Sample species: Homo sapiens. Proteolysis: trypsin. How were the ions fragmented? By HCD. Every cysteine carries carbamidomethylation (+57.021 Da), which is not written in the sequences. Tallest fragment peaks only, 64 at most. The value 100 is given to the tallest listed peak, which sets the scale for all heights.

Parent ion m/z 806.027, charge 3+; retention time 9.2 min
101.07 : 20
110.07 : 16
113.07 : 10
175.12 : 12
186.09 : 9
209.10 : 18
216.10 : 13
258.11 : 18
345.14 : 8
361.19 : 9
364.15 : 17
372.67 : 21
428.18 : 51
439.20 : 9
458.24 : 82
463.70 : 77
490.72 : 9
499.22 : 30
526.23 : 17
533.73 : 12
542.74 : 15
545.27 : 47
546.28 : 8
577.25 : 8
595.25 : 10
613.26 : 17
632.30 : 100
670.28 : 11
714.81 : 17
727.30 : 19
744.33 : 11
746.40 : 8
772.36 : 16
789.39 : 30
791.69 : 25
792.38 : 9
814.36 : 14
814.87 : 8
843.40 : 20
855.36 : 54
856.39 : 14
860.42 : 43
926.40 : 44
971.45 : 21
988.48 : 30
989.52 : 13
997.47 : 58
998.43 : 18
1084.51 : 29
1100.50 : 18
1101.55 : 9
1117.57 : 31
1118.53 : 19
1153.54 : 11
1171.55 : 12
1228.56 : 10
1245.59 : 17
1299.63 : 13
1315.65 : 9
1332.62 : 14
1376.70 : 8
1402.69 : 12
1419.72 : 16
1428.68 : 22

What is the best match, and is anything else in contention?
HAETSSGGQAASSQEQAR[+0.9840]SSPGER
Estimated probability: 0.99

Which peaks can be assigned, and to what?
| m/z | ion |
|---|---|
| 175.12 | y1 |
| 361.19 | y3 |
| 458.24 | y4 |
| 545.27 | y5 |
| 632.30 | y6 |
| 789.39 | y7 |
| 860.42 | y8 |
| 988.48 | y9 |
| 1245.59 | y11 |
| 1332.62 | y12 |
| 209.10 | b2 |
| 526.23 | b5 |
| 613.26 | b6 |
| 670.28 | b7 |
| 727.30 | b8 |
| 364.15 | b8^2 |
| 855.36 | b9 |
| 428.18 | b9^2 |
| 926.40 | b10 |
| 463.70 | b10^2 |
| 499.22 | b11^2 |
| 542.74 | b12^2 |
| 714.81 | b15^2 |
| 814.36 | b17^2 |
| 772.36 | y7-17 |
| 843.40 | y8-17 |
| 971.45 | y9-17 |
| 1100.50 | y10-17 |
| 1228.56 | y11-17 |
| 595.25 | b6-18 |
| 533.73 | b12-18^2 |
| 186.09 | int GQ |
| 216.10 | int SQ |
| 258.11 | int QE |
| 345.14 | int SQE |
| 101.07 | Imm-Q |
| 110.07 | Imm-H |

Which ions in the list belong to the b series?
b2, b5, b6, b7, b8, b9, b10, b11, b12, b15 and b17.